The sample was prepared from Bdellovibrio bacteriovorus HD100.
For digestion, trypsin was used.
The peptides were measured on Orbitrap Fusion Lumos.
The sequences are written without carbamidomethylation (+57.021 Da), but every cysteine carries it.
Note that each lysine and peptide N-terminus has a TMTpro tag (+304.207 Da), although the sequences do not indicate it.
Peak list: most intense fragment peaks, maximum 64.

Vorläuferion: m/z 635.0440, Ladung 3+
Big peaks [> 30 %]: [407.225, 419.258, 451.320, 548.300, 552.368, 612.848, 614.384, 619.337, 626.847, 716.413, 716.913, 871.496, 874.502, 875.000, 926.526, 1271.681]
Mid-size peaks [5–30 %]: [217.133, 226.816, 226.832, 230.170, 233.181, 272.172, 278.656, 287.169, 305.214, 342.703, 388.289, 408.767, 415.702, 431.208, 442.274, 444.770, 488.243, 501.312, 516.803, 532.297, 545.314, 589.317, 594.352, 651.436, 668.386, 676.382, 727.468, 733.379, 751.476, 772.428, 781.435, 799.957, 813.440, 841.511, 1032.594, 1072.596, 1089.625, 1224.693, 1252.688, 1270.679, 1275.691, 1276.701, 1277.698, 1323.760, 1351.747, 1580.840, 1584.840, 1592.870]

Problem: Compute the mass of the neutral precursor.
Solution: By the relation M = (m/z − 1.00728) × 3, M is 1902.110 Da.

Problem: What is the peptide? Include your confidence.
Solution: {"RILESEGYVTK": "99%"}

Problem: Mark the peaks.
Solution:
| m/z | ion |
|---|---|
| 305.214 | whole tag |
| 408.767 | b4^2 |
| 451.320 | y1 |
| 516.803 | b6^2 |
| 545.314 | b7^2 |
| 552.368 | y2 |
| 626.847 | b8^2 |
| 651.436 | y3 |
| 676.382 | b9^2 |
| 1032.594 | b6 |
| 1072.596 | b7-NH3 |
| 1089.625 | b7 |
| 1224.693 | a8 |
| 1252.688 | b8 |
| 1323.760 | a9 |
| 1351.747 | b9 |